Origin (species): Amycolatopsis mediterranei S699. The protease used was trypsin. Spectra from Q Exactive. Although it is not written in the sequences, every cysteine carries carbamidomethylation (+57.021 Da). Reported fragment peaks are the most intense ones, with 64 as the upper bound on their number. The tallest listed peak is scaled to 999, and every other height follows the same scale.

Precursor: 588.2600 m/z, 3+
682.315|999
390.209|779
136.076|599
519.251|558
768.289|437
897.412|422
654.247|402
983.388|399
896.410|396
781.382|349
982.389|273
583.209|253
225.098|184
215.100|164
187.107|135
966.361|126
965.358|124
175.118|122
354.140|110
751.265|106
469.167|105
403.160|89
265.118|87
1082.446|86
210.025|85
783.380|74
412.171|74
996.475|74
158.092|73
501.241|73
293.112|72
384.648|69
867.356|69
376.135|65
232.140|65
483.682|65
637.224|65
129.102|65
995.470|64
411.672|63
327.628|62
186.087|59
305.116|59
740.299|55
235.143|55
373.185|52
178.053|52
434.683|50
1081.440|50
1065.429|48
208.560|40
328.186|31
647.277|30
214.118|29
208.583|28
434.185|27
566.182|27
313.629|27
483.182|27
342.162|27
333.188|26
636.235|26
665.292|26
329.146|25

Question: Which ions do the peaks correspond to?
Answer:
- 175.118: y(1)
- 232.140: y(2)
- 333.188: y(3)
- 390.209: y(4)
- 519.251: y(5)
- 682.315: y(6)
- 781.382: y(7)
- 896.410: y(8)
- 995.470: y(9)
- 225.098: b(2)
- 354.140: b(3)
- 469.167: b(4)
- 583.209: b(5)
- 654.247: b(6)
- 327.628: b(6) 2+
- 768.289: b(7)
- 384.648: b(7) 2+
- 867.356: b(8)
- 434.185: b(8) 2+
- 982.389: b(9)
- 158.092: y(1)-NH3
- 373.185: y(4)-NH3
- 501.241: y(5)-H2O
- 665.292: y(6)-NH3
- 566.182: b(5)-NH3
- 636.235: b(6)-H2O
- 637.224: b(6)-NH3
- 751.265: b(7)-NH3
- 376.135: b(7)-NH3 2+
- 965.358: b(9)-NH3
- 483.182: b(9)-NH3 2+
- 740.299: a(7)
- 186.087: int(NA)
- 187.107: int(VD-CO)
- 214.118: int(NV)
- 215.100: int(VD)
- 265.118: int(YE-CO)
- 293.112: int(YE)
- 329.146: int(NVD)
- 136.076: Imm-Y
- 897.412: y(8) isotope
- 966.361: b(9)-NH3 isotope
- 996.475: y(9) isotope

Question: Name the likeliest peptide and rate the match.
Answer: SHEDNANVDVYEGTGR 0.99

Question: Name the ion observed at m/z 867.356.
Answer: The signal at m/z 867.356 is annotated b(8): the first 8 residues (SHEDNANV), charge 1+.